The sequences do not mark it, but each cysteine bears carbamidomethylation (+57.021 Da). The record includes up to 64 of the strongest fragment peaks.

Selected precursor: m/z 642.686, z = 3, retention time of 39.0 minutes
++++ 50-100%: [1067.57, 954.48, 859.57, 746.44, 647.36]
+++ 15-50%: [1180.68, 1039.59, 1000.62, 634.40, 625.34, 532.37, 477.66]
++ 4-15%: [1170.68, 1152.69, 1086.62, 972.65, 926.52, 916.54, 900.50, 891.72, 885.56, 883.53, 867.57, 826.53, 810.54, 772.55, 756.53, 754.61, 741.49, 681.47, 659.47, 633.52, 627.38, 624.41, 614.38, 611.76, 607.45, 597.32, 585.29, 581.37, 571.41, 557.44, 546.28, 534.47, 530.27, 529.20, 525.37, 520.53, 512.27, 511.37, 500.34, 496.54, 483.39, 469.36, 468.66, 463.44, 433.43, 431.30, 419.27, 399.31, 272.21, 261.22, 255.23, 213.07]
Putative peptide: GSGPLRADEAIIVDIFPR
Conf.: confident, 99%
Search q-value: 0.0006
Order not shown by the fragments: G1-S2, G3-E9, P17-R18
Matched peaks: 1067.57 (b(11)), 746.44 (y(6)), 954.48 (b(10)), 647.36 (y(5)), 859.57 (y(7)), 532.37 (y(4)), 1180.68 (b(12)), 477.66 (b(10)++), 1039.59 (a(11)), 419.27 (y(3)), 883.53 (b(9)), 972.65 (y(8)), 534.47 (b(11)++), 525.37 (b(11)-H2O++), 272.21 (y(2)), 255.23 (y(2)-NH3), 891.72 (y(16)++)

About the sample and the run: Sample details: run type: fraction series; organism: Candidatus Nanohaloarchaeum antarcticus with Halorubrum lacusprofundi (enrichment co-culture); material: cells (whole cell protein extract); extract: SDS-PAGE gel slice, in-gel trypsin digest; fraction: gel slice 52-95 kDa. Proteins were cut into peptides with trypsin. Spectrometer: Orbitrap Fusion Lumos. Low-resolution MS/MS; allow 0.5 m/z on fragment masses.